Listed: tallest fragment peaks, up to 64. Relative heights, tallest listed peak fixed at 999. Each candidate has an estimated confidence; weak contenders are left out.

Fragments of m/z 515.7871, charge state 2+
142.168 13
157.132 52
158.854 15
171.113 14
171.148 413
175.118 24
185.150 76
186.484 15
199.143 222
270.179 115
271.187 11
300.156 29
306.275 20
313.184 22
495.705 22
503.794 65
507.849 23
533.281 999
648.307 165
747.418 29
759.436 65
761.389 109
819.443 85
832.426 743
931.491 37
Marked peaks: y1 +R (175.12); y4 +PNF (533.28); y5 +D (648.31); y6 +L (761.39); y7 +A (832.43); y8 +V (931.49); b2 +VV (199.14); b3 +A (270.18); a2 (171.15); internal-VA (171.11); internal-ALD (300.16)
Best match: VVALDPNFR, 0.99
Modifications: none | Chemical formula: C47H75N13O13 | Precursor error: -1.0 ppm | Backbone bonds with an ion: 6 of 8 | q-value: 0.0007 | Measured neutral mass: 1029.560 Da

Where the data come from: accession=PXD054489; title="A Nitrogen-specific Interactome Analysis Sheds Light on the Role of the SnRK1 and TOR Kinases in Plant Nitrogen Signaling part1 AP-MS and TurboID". organism=Arabidopsis thaliana. AP-MS: IgG magnetic bead purification of GSrhino baits, on-bead Trypsin/Lys-C digest. PL-MS: TurboID biotinylation, streptavidin enrichment under denaturing conditions, on-bead digest plus acid elution. Nano-LC on 50 cm µPAC C18 column, Q Exactive DDA top5, positive mode. Sample conditions: strain: PSB-D cell culture; material: cell suspension culture cells. Digestion protease: trypsin. Data were collected on Q Exactive.